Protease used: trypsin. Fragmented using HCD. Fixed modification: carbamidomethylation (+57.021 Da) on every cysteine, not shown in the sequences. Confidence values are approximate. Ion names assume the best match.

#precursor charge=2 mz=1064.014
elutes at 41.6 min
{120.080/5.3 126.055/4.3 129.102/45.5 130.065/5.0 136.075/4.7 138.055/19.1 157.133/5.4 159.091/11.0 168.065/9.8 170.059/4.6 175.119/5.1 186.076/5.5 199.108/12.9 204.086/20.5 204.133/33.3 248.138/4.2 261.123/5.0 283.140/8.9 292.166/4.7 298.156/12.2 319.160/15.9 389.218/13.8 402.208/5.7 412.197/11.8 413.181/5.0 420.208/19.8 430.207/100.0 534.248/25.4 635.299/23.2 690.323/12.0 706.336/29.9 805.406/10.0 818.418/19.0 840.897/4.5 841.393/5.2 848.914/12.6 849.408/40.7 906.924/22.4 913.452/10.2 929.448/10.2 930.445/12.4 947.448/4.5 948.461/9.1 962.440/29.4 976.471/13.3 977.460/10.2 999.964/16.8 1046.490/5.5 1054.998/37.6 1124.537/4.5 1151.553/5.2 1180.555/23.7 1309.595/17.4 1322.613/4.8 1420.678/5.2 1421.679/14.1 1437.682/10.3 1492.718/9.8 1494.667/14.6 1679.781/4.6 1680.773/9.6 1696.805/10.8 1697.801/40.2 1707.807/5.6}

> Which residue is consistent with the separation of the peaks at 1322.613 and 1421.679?
A gap of 99.066 fits valine (V), residue mass 99.068.

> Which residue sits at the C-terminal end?
It is lysine (K).

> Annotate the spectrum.
y2 +GK at 204.13; y3 +D at 319.16; y4 +T at 420.21; y5 +N at 534.25; y6 +T at 635.30; y7 +A at 706.34; y8 +V at 805.41; y10 +GN at 976.47; y12 +GF at 1180.56; y13 +Q[+0.9840] at 1309.60; y14 +K at 1437.68; y16 +PY at 1697.80; y16++ at 849.41; y17++ +D at 906.92; y18++ +W at 999.96; b3 +KWD at 430.21; b5 +PY at 690.32; b6 +K at 818.42; b9 +Q[+0.9840]GF at 1151.55; b11 +GN at 1322.61; b12 +V at 1421.68; b13 +A at 1492.72; b15 +TN at 1707.81; b17++ +TD at 962.44; y1-H2O at 129.10; y14-NH3 at 1420.68; y16-H2O at 1679.78; y16-NH3 at 1680.77; y16-NH3++ at 840.90; b2-NH3 at 298.16; b3-H2O at 412.20; b3-NH3 at 413.18; b7-H2O at 929.45; a3 at 402.21; p-H2O++ at 1055.00; internal PY at 261.12; internal YK at 292.17; internal PYK at 389.22; imm(F) at 120.08; imm(Y) at 136.08; imm(W) at 159.09; y16-NH3++ 13C at 841.39

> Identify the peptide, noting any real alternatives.
KWDPYKQ[+0.9840]GFGNVATNTDGK
ID confidence: near certain

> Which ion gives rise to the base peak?
The ion b3 accounts for m/z 430.207: the first 3 residues (KWD), charge 1+.

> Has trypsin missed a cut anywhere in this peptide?
The chain stayed uncut after K1 and K6, which makes 2.

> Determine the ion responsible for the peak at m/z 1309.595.
The signal at m/z 1309.595 is annotated y13: the last 13 residues (QGFGNVATNTDGK), charge 1+.

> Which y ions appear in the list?
y2, y3, y4, y5, y6, y7, y8, y10, y12, y13, y14, y16, y17 and y18.